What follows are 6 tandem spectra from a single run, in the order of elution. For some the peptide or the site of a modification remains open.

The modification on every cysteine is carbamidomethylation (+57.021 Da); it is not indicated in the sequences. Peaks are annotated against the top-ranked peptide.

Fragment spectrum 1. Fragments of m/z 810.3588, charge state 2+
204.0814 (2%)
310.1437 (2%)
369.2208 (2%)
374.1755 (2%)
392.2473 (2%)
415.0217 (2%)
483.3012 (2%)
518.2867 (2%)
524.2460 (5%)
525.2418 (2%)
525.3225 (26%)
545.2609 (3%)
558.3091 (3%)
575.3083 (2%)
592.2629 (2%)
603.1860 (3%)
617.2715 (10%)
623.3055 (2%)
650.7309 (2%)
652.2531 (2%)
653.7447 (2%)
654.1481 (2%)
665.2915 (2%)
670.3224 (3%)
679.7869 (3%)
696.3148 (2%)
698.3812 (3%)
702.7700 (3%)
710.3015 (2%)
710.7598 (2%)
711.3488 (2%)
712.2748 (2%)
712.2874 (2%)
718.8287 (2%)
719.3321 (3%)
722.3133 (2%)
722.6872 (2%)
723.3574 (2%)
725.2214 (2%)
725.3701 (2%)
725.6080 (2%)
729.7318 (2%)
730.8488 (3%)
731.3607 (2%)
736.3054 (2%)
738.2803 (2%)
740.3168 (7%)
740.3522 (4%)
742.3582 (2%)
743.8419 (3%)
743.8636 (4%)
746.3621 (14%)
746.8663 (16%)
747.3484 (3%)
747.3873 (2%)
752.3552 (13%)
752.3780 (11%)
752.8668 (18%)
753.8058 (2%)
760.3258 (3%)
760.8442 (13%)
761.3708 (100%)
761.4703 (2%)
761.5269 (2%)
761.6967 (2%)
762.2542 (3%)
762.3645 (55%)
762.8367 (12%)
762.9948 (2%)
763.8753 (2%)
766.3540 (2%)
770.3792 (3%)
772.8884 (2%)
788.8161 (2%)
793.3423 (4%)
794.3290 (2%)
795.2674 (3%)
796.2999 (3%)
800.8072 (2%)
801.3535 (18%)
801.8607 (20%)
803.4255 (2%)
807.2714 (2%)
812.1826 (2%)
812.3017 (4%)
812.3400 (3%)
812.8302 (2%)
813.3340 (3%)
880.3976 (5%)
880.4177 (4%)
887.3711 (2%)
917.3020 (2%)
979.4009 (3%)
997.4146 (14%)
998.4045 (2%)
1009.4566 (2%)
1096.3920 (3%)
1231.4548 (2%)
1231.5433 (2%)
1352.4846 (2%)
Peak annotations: y4 = 525.3225, y7 +SST(+79.97) = 880.3976, y8 +E = 1009.4566, y10 2+ +HS = 617.2715, y12 2+ +GE = 710.3015, y13 2+ +S = 753.8058, b5 = 524.2460, b7 +SE = 740.3168, b7-H2O = 722.3133, b10-H3PO4 = 997.4146, precursor-H3PO4 2+ = 761.3708, precursor-H2O 2+ = 801.3535, precursor-H2O 2+ iso1 = 801.8607
Peptide: LSGEHSESST(+79.97)PRPR [0.65]; alternatively LSGEHSES(+79.97)STPRPR [0.15]; alternatively LSGEHSESS(+79.97)TPRPR [0.15]
Positional isomers that this scan does not fully resolve.

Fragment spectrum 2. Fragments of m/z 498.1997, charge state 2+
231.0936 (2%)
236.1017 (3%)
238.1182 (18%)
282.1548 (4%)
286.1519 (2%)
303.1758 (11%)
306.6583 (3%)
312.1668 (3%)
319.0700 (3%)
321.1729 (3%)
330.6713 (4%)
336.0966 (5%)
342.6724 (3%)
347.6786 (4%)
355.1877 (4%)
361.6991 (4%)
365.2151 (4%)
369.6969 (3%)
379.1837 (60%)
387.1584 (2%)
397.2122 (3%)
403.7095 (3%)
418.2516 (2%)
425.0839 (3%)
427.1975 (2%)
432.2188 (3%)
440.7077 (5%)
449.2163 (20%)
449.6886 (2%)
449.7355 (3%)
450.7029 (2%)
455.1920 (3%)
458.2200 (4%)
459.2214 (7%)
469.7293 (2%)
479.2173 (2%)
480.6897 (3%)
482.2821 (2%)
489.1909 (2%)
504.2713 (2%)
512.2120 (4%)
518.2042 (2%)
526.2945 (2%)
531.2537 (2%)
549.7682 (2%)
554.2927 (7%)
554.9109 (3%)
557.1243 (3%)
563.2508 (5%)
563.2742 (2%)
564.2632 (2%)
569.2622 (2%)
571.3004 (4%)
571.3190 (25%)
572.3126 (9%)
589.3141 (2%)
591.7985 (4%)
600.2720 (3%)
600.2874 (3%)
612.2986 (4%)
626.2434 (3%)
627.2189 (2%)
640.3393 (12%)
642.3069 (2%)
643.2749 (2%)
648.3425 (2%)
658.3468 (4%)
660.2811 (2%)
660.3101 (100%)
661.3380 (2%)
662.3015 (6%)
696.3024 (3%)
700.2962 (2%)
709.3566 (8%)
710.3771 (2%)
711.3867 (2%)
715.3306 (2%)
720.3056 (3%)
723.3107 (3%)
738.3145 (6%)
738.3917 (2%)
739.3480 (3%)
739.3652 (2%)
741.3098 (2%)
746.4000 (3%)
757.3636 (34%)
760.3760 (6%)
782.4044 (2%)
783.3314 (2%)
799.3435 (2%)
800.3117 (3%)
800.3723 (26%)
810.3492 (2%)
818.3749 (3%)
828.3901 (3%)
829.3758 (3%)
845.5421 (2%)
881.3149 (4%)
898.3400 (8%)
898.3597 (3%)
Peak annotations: y3 +GAR = 303.1758, y4 +E = 432.2188, y5 +M = 563.2508, y6 +P = 660.3101, y7 +P = 757.3636, y7 2+ = 379.1837, y8 +A = 828.3901, b3 +S(+79.97)AP = 336.0966, y3-NH3 = 286.1519, y6-H2O = 642.3069, y6-NH3 = 643.2749, y7-H2O = 739.3480, b3-H3PO4 = 238.1182, b8-H3PO4 = 723.3107, precursor-H3PO4 2+ = 449.2163, precursor-H2O 2+ = 489.1909, int(PPME) = 455.1920, int(PPMEG) = 512.2120
Peptide: S(+79.97)APPMEGAR [0.99]
Share of listed intensity explained: 48%

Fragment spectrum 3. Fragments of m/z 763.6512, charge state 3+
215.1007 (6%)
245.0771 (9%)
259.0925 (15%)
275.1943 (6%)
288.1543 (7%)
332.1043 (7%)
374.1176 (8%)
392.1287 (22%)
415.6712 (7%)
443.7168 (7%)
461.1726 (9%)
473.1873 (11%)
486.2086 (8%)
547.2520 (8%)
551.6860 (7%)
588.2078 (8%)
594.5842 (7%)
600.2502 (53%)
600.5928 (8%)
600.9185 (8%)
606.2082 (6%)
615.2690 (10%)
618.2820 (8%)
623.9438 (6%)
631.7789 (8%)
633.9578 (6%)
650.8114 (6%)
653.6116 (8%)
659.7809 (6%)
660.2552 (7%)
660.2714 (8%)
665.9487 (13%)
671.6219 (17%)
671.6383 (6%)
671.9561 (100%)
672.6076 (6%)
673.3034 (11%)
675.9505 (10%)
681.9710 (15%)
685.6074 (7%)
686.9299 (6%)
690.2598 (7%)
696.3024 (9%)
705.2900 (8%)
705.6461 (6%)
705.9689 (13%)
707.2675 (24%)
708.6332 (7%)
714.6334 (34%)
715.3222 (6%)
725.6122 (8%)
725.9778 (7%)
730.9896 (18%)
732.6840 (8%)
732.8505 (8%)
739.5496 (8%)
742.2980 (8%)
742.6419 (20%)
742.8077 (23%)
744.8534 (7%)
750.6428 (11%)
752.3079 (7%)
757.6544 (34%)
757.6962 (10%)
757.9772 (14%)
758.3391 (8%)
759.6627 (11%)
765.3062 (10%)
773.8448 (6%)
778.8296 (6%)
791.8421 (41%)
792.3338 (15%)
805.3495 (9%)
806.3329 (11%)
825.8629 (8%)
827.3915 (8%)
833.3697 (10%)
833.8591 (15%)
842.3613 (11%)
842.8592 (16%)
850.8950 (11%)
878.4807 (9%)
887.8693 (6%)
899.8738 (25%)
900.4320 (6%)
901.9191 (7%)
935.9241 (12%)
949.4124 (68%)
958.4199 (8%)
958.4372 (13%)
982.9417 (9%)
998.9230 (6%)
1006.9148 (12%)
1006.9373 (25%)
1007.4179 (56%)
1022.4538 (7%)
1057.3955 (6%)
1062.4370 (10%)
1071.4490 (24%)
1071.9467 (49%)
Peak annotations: y3 +DEE = 392.1287, y6 +TDV = 707.2675, y7 +V = 806.3329, b12 2+ = 742.2980, b13 2+ +V = 791.8421, b14 2+ +T = 842.3613, b15 2+ +D = 899.8738, b16 2+ +V = 949.4124, b17 2+ +D = 1006.9373, b18 2+ +E = 1071.4490, y2-H2O = 259.0925, y3-H2O = 374.1176, y4-H2O = 473.1873, y5-H2O = 588.2078, y14-H2O 2+ = 825.8629, b8-H3PO4 2+ = 443.7168, b11-NH3 2+ = 660.2552, b14-H2O 2+ = 833.3697, b14-NH3 2+ = 833.8591, b15-H3PO4 2+ = 850.8950, b16-H3PO4 2+ = 900.4320, b18-H3PO4 2+ = 1022.4538, b18-H2O 2+ = 1062.4370, precursor-H3PO4 3+ = 730.9896, precursor-H2O 3+ = 757.6544, precursor-NH3 3+ = 757.9772, b14 2+ iso1 = 842.8592, b18 2+ iso1 = 1071.9467
Peptide: THSKS(+79.97)PEHHSQFVTDVDEE [0.45]; alternatively T(+79.97)HSKSPEHHSQFVTDVDEE [0.25]; alternatively THS(+79.97)KSPEHHSQFVTDVDEE [0.10]; alternatively THSKSPEHHS(+79.97)QFVTDVDEE [0.10]
Positional isomers that this scan does not fully resolve.

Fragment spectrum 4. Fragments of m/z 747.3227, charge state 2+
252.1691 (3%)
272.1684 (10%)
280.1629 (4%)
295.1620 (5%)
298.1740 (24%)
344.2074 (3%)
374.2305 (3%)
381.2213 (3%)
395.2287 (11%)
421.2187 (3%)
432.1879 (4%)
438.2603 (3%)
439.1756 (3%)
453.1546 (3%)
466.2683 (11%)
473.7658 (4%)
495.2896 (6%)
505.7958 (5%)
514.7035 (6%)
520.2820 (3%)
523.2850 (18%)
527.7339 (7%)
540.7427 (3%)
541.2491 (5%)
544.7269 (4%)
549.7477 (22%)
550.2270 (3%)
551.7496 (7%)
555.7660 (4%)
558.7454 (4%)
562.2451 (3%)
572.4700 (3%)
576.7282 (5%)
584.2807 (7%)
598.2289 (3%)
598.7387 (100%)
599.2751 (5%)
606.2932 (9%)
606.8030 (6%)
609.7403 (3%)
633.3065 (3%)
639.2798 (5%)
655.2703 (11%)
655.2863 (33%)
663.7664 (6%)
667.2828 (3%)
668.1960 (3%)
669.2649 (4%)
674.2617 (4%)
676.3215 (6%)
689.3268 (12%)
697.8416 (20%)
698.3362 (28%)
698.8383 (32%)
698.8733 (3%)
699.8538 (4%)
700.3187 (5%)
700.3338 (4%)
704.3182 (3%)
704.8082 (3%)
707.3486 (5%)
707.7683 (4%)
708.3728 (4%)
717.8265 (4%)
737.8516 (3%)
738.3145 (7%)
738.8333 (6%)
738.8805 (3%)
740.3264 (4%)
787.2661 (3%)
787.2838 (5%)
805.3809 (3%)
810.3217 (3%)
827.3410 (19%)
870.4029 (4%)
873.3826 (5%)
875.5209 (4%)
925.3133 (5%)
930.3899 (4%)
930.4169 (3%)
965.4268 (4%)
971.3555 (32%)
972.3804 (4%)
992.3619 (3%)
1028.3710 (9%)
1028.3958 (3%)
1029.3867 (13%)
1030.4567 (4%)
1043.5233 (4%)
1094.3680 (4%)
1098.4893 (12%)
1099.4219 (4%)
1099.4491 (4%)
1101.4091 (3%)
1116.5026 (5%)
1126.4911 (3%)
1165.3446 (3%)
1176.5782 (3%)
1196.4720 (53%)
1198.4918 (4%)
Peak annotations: y2 +PR = 272.1684, y3 +S(+79.97) = 439.1756, y6 +SCT = 787.2838, y8 +PS = 971.3555, y9 +G = 1028.3958, y9 2+ = 514.7035, y10 +A = 1099.4219, y11 +P = 1196.4720, y11 2+ = 598.7387, y12 2+ +L = 655.2863, b3 +SPL = 298.1740, b4 +P = 395.2287, b5 +A = 466.2683, b6 +G = 523.2850, y8-H3PO4 = 873.3826, y9-H3PO4 = 930.4169, y11-H3PO4 = 1098.4893, y11-H3PO4 2+ = 549.7477, y12-H3PO4 2+ = 606.2932, b3-H2O = 280.1629, a6 = 495.2896, precursor-H3PO4 2+ = 698.3362, precursor-H2O 2+ = 738.3145, precursor-H3PO4 2+ iso1 = 698.8383
Peptide: SPLPAGPSSCTS(+79.97)PR [0.90]
Share of listed intensity explained: 55%

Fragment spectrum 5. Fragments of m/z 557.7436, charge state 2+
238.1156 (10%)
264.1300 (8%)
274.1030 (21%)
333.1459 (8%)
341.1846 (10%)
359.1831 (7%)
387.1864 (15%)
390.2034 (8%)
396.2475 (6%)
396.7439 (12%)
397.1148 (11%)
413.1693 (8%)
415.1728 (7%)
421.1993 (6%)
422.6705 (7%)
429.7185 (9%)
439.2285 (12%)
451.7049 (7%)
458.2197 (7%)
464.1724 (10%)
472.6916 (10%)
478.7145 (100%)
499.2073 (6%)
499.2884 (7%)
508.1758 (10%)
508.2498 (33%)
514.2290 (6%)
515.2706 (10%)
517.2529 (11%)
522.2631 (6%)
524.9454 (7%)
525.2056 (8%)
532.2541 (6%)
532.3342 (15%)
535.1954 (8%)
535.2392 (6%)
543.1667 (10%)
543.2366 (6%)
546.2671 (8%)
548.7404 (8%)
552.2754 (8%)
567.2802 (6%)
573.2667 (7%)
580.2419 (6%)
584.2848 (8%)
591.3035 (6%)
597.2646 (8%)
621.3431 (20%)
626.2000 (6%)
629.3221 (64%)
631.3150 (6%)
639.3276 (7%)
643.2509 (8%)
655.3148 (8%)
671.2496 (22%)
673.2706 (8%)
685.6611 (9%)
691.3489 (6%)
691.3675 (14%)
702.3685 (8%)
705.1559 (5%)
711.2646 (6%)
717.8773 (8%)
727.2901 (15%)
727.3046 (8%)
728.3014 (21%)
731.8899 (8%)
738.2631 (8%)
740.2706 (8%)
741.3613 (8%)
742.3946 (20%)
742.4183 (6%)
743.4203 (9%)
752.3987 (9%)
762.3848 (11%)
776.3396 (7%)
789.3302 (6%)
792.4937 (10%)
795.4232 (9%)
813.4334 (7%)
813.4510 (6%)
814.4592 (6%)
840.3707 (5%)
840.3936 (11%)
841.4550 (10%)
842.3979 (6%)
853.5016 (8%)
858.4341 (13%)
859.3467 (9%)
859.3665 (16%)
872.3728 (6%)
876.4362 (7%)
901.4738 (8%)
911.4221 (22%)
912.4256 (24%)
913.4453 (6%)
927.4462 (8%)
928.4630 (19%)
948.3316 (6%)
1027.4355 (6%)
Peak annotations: y5 = 655.3148, y8 +EAG = 912.4256, b6 = 573.2667, b7 +S(+79.97) = 740.2706, y4-NH3 = 525.2056, precursor-H2O 2+ = 548.7404
Peptide: AMEAGLS(+79.97)EVK [0.60]; alternatively SDALNS(+79.97)AIDK picked at isotope +1 [0.15]; alternatively another sequence or form [0.25]
Another sequence also explains some of the peaks.

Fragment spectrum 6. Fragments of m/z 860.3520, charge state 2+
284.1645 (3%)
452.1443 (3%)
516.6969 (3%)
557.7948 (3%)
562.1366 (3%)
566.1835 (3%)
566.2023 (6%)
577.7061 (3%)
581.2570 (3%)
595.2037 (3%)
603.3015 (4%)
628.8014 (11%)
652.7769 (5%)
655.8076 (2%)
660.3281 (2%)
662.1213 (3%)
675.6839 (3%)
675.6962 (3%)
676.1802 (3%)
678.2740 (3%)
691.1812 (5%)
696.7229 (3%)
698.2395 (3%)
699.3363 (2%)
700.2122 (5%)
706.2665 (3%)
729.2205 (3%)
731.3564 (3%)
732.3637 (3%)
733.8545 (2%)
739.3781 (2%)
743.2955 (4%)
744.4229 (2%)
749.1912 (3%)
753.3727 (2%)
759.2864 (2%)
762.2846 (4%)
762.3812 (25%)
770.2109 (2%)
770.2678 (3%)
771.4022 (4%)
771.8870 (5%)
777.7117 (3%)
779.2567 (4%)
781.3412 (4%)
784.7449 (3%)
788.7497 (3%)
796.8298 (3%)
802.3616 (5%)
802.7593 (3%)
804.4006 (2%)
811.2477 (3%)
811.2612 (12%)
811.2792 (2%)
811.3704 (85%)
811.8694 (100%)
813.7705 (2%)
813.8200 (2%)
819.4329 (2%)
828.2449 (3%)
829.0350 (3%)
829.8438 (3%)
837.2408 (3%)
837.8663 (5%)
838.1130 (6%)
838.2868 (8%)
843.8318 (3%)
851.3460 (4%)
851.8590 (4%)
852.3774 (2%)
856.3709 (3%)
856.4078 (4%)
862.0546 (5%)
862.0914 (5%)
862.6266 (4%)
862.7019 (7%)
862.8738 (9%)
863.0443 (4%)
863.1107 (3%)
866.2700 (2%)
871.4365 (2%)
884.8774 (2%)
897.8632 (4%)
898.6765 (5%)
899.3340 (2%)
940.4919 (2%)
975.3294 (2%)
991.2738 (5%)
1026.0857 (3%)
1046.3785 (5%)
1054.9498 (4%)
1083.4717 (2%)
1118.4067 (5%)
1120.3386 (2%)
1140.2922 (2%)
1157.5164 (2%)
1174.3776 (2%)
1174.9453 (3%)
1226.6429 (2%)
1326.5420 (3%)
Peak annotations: y5 = 603.3015, y9 = 1083.4717, y11 2+ +RA = 655.8076, b5 = 566.2023, b9 = 1046.3785, b7-H3PO4 = 706.2665, b8-H2O = 899.3340, precursor-H3PO4 2+ = 811.3704, precursor-H2O 2+ = 851.3460, precursor-NH3 2+ = 851.8590, precursor-H3PO4 2+ iso1 = 811.8694
Peptide: AGNS(+79.97)RAS(+79.97)LEAGEELR [0.90]
Share of listed intensity explained: 39%

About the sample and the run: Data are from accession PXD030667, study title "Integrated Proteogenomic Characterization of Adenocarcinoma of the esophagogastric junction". Species: Homo sapiens. The proteins underwent trypsin digestion. Mass spectrometer: autoflex.